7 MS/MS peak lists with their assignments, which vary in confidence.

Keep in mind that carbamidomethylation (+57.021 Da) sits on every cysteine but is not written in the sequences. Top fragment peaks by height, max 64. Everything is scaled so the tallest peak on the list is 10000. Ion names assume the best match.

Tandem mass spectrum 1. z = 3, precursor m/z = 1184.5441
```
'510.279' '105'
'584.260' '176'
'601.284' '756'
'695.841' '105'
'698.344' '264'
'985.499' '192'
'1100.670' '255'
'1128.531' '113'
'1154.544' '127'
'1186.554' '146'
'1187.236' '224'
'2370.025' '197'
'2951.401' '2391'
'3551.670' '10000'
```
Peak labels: 601.284: y5+, 2951.401: b27+, 584.260: y5-NH3+
Call: LAAFPTACALEMVHAASLIHDDLPCMDDDPVR (very low)

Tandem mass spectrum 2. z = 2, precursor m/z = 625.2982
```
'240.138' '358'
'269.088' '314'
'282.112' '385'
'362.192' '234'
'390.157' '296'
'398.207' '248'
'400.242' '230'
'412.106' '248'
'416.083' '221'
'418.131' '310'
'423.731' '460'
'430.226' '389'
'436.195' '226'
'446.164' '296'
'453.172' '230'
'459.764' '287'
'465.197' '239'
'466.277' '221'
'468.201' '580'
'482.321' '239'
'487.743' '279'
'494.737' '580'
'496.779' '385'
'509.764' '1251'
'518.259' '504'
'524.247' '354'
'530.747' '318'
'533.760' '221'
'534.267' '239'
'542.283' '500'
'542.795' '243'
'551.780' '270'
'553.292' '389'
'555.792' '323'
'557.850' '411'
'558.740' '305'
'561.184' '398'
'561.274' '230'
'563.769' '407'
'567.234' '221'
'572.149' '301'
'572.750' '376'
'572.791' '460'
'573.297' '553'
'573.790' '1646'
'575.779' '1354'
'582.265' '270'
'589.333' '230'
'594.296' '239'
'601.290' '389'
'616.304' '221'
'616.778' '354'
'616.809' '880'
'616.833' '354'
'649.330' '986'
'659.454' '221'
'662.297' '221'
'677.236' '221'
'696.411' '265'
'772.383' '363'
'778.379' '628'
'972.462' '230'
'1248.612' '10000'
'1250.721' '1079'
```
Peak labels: 649.330: y7+, 778.379: y8+ +E, 518.259: y10++ +EK, 575.779: y11++ +D, 601.290: b5+, 573.297: a5+, 616.304: precursor-H2O++, 616.809: precursor-NH3++
Call: VDEKEGTTTGGR (low)

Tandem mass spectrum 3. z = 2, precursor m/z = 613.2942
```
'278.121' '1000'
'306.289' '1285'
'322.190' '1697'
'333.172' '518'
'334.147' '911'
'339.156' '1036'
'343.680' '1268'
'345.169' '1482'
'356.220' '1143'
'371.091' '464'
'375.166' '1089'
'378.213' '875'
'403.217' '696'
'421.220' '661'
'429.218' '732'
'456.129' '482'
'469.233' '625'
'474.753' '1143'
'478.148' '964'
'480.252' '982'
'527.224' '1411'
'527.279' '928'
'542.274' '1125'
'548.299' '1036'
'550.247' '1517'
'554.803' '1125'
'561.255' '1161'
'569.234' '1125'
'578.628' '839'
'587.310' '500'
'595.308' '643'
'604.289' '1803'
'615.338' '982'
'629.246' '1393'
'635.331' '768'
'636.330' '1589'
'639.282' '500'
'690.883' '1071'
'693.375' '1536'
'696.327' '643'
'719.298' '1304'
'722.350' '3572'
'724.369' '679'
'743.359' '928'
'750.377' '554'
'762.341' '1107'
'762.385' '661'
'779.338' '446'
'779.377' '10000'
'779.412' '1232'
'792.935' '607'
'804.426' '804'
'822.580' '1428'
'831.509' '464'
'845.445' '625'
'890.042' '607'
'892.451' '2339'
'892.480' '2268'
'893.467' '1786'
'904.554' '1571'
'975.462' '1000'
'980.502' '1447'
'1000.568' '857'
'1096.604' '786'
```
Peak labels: 322.190: y2+ +FR, 722.350: y6+, 779.377: y7+ +G, 892.451: y8+ +L, 762.341: y7-NH3+, 429.218: b4-H2O+, 604.289: precursor-H2O++
Call: EGFLGSSPEFR (medium)

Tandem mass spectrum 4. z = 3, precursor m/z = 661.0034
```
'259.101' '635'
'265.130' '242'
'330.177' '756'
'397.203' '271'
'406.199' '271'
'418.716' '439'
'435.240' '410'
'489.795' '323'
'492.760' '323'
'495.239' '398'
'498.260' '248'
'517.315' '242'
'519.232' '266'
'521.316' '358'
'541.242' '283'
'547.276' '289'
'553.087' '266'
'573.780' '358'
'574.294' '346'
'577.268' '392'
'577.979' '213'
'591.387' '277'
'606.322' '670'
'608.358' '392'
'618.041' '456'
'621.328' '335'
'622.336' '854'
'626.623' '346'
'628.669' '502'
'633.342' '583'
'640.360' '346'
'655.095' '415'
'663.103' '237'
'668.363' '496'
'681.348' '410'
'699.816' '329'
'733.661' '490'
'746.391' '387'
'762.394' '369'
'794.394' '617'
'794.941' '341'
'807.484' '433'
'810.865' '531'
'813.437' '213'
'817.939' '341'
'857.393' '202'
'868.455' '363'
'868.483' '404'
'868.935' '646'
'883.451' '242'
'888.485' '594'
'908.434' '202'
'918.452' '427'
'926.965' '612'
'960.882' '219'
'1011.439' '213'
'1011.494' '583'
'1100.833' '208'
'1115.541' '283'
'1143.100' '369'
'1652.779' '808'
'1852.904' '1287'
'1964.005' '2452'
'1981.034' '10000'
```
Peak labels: 868.455: y7+, 573.780: y9++ +YD, 1652.779: y13+, 883.451: y14++ +L, 1852.904: y15+ +S, 926.965: y15++, 621.328: b5+, 918.452: y15-NH3++
Call: KSLEYTIYDKELHDAR (low)

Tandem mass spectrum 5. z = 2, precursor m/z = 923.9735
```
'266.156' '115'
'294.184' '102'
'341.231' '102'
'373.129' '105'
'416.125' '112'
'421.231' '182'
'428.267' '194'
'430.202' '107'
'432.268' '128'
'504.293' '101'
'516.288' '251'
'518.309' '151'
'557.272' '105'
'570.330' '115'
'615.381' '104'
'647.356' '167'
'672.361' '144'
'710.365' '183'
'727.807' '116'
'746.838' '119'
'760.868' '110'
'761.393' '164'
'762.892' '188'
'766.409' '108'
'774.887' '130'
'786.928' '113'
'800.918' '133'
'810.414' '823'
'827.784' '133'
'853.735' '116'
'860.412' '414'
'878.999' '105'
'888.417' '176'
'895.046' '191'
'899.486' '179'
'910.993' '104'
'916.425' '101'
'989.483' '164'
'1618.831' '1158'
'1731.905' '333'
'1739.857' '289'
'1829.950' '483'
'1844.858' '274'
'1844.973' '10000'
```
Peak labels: none made
Call: no reliable match

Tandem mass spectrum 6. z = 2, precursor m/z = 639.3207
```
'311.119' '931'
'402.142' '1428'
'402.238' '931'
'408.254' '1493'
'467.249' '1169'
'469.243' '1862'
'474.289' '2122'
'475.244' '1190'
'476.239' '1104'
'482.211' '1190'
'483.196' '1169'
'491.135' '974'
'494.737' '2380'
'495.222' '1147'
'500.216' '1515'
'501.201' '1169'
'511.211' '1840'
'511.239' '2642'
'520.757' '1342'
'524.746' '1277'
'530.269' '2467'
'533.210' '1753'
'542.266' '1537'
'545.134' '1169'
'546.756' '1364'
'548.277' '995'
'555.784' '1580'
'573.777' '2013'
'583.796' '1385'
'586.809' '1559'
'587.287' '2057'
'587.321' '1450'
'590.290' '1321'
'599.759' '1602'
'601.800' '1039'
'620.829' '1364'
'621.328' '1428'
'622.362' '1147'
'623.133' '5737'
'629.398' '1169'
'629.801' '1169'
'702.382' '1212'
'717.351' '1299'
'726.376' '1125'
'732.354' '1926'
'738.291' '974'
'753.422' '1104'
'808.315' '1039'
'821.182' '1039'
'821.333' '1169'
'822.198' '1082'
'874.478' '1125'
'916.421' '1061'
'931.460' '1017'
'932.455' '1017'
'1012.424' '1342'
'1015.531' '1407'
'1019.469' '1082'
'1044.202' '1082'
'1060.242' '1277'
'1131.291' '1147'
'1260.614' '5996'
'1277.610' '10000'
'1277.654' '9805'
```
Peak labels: none made
Call: no reliable match

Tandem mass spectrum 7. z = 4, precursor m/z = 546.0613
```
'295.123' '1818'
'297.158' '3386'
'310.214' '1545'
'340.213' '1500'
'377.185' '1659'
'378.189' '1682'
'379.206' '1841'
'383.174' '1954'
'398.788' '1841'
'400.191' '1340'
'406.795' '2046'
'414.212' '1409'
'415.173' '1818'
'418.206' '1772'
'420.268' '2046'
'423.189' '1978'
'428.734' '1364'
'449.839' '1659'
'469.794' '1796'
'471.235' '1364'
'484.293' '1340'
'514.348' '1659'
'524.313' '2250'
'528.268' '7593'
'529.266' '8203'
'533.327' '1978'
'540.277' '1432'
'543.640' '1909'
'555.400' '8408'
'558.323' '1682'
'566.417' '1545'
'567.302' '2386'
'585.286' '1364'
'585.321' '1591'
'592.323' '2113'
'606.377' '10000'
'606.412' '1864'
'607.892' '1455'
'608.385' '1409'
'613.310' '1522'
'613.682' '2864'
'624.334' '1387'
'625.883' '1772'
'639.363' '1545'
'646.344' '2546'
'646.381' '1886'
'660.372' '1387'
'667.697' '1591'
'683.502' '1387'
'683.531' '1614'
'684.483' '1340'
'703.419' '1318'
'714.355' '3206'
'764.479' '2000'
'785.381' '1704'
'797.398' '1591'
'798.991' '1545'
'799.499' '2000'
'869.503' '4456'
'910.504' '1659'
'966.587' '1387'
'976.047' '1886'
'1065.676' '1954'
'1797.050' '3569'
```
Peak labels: none made
Call: unknown

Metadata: The analysed material came from Arabidopsis thaliana. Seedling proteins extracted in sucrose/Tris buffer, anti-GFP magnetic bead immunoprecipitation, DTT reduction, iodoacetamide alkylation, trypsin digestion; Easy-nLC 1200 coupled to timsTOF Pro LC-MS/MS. Experimental condition: material: seedlings; time: 10 days; extract: anti-GFP immunoprecipitation. Digested with trypsin. MS instrument: timsTOF Pro | fragmentation: CID.